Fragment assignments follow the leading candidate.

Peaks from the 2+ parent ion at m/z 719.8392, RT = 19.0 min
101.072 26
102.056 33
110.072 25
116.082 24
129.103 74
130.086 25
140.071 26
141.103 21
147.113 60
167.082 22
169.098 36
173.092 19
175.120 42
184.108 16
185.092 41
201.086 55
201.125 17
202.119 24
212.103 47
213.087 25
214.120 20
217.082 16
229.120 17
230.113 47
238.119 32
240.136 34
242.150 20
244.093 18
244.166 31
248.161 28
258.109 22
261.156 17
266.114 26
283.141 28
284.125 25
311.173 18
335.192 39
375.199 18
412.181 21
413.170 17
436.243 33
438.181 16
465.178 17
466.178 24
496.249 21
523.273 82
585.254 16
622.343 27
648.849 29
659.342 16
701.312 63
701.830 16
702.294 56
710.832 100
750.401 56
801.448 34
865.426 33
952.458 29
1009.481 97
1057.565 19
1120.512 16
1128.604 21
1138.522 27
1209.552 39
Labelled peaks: y1 (147.11); y2 (248.16); y3 (335.19); y4 (436.24); y5 (523.27); y6 (622.34); y8 (750.40); y9 (865.43); y10 (952.46); y11 (1009.48); y12 (1138.52); y13 (1209.55); b2 (230.11); y1-H2O (129.10); y1-NH3 (130.09); y12-H2O (1120.51); b2-H2O (212.10); b2-NH3 (213.09); b3-H2O (283.14); b3-NH3 (284.13); b4-H2O (412.18); b4-NH3 (413.17); a1 (101.07); a2 (202.12); parent-H2O²⁺ (710.83); internal TA (173.09); internal AE (201.09); internal DGA (244.09); internal AEG (258.11); imm. E (102.06)
Sequence: QTAEGSDGAVSTSTK 99%
PTMs: none
Formula: C56H95N17O27
Error: +3.8 ppm
Share of listed intensity explained: 57%
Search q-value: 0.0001
Observed mass: 1437.664 Da
Residues whose order the peaks leave open: Q1-T2, G8-A9

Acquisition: Species in the dataset: Caenorhabditis elegans and Homo sapiens. The protease used was trypsin. Instrument: Q Exactive HF; fragmentation: HCD.